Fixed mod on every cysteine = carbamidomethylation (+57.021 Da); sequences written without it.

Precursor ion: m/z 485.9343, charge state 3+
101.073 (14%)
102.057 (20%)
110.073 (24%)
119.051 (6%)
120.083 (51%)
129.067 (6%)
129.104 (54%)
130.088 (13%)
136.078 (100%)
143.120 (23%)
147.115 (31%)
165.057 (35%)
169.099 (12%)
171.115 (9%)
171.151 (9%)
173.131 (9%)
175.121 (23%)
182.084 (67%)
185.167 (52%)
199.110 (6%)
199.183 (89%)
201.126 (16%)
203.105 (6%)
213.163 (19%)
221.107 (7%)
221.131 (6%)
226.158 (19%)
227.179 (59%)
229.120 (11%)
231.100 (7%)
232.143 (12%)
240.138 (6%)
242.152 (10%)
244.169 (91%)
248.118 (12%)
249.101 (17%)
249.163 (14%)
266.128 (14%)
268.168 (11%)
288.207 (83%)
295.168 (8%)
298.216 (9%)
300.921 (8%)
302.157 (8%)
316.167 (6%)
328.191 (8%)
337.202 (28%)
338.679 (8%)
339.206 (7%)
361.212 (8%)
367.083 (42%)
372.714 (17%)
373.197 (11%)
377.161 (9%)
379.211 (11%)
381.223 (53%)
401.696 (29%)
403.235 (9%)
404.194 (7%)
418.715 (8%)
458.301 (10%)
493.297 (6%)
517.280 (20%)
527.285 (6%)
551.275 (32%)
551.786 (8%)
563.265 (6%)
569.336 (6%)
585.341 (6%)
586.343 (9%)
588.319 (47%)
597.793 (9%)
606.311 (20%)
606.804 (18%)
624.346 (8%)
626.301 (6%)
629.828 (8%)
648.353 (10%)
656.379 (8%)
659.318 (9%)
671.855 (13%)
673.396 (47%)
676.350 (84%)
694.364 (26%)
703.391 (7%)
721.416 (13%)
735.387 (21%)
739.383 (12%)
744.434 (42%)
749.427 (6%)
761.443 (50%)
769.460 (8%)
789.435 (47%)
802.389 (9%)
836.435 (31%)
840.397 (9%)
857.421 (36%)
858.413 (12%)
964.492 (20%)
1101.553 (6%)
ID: ILQHQTFANDLR, probability 0.99
Formula: C64H102N20O19 | Precursor error: +12.4 ppm | Explained intensity: 28% | Bonds covered: 11 of 11 | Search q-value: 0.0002 | Protein: Transcription-repair-coupling factor (mfd, A0AAW9JMN0) | Taxon: Carnobacterium maltaromaticum | Order taken from the database: none
Peak assignments:
199.18,a2
288.21,y2
227.18,b2
120.08,imm. F
588.32,y5
836.44,y7
110.07,imm. H
175.12,y1
735.39,y6
517.28,y4
606.31,y10-H2O++
964.49,y8
606.80,y10-NH3++
101.07,imm. Q
721.42,b6
671.86,y11++
379.21,internal LQH
403.24,y3
361.21,b6++
703.39,b6-H2O
527.29,b9++
1101.55,y9

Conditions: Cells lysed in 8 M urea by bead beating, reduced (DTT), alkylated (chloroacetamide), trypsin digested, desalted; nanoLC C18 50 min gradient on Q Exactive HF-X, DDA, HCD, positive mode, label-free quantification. Sample conditions: material: bacterial cells; medium: meat simulation medium; time: exponential growth phase. Proteins were proteolysed with trypsin. Recorded with HCD fragmentation (instrument: Q Exactive HF-X).